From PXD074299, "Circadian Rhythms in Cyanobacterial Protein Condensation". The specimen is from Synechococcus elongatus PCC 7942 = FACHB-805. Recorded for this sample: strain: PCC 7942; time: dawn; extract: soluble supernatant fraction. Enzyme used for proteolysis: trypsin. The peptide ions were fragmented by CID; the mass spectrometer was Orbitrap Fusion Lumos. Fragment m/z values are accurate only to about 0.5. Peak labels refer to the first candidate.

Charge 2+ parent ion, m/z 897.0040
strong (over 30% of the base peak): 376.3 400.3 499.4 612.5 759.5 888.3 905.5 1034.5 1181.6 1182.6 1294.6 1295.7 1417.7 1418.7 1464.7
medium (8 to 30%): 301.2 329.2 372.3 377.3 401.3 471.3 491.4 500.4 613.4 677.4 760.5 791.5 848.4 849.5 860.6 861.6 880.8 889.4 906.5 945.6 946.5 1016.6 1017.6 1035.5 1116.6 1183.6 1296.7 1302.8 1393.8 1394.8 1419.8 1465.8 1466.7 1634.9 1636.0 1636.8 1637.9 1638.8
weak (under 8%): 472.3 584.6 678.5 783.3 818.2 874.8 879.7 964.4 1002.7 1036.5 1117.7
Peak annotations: 301.2 a1; 329.2 b1; 372.3 a2; 376.3 y1; 377.3 y1 M+1; 400.3 b2; 401.3 b2 M+1; 471.3 a3; 491.4 y2; 499.4 b3; 500.4 b3 M+1; 584.6 a4; 612.5 b4; 613.4 b4 M+1; 677.4 y3; 678.5 y3 M+1; 759.5 b5; 760.5 b5 M+1; 791.5 y4; 848.4 y5; 849.5 y5 M+1; 888.3 precursor-H2O^2+; 905.5 y6; 906.5 y6 M+1; 945.6 b7; 946.5 b7 M+1; 1002.7 b8; 1016.6 y7-H2O; 1034.5 y7; 1035.5 y7 M+1; 1116.6 b9; 1117.7 b9 M+1; 1181.6 y8; 1182.6 y8 M+1; 1294.6 y9; 1295.7 y9 M+1; 1302.8 b10; 1393.8 y10; 1394.8 y10 M+1; 1417.7 b11; 1418.7 b11 M+1; 1464.7 y11; 1465.8 y11 M+1
Candidate: [TMT6plex]-VAVLFEGGNWDK[TMT6plex]
Match probability: 99%
Modified residues: a TMT 6/10/11-plex tag on the N-terminus and a TMT 6/10/11-plex tag on K12 | Formula: C78[13C]8H131N17[15N]2O22 | Calculated mass: 1791.9925 Da | Backbone bonds with an ion: 11 of 11 | Measured neutral mass: 1791.993 Da | Residues whose order the peaks leave open: none